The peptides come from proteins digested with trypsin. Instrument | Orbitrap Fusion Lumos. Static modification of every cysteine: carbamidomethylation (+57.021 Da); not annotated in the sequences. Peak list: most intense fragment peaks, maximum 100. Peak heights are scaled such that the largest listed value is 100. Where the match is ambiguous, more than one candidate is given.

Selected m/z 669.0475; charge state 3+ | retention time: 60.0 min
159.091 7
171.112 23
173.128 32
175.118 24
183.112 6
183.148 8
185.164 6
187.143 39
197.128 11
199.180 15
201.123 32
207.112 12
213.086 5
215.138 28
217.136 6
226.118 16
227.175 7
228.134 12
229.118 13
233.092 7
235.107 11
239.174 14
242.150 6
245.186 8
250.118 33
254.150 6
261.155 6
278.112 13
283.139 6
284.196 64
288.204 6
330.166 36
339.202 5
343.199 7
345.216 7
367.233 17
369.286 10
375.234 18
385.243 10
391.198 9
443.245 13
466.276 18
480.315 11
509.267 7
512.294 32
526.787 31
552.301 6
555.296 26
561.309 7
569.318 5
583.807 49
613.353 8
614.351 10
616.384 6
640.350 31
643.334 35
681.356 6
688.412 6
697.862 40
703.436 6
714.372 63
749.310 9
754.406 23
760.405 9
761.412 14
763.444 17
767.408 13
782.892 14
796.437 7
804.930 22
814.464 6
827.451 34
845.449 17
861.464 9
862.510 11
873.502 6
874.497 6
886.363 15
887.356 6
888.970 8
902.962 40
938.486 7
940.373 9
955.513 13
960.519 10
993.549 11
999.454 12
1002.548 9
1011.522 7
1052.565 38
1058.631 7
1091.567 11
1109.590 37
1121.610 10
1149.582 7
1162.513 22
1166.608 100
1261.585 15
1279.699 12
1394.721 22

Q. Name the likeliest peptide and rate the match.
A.
#1 LGLLTLDLGGPQLAMHSIR: 99%

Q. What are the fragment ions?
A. 1166.61 (y11) | 284.20 (b3) | 714.37 (y6) | 583.81 (y11^2) | 697.86 (y13^2) | 187.14 (LT-28 internal) | 1052.57 (y9) | 1109.59 (y10) | 330.17 (TLD internal) | 643.33 (y5) | 827.45 (y7) | 201.12 (SI internal) | 173.13 (SI-28 internal) | 512.29 (y4) | 640.35 (y12^2) | 526.79 (y9^2) | 215.14 (LT internal) | 555.30 (y10^2) | 175.12 (y1) | 754.41 (y14^2) | 171.11 (b2) | 804.93 (y15^2) | 1394.72 (y13) | 375.23 (y3) | 226.12 (PQ internal) | 199.18 (LL-28 internal) | 955.51 (y8) | 229.12 (LD internal) | 1279.70 (y12) | 228.13 (LGG internal) | 1091.57 (y10-18) | 480.32 (b5-18) | 197.13 (LT-18 internal) | 385.24 (GLLT internal) | 861.46 (y16^2) | 227.18 (LL internal) | 938.49 (y8-17) | 1149.58 (y11-17) | 283.14 (GPQ internal) | 288.20 (y2) | 242.15 (QL internal) | 183.11 (SI-18 internal) | 339.20 (PQL internal)

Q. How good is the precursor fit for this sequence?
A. The error is +0.8 ppm relative to the theoretical m/z of 669.0469.

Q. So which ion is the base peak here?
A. At m/z 1166.608: y11, corresponding to the last 11 residues (GGPQLAMHSIR), charge 1+.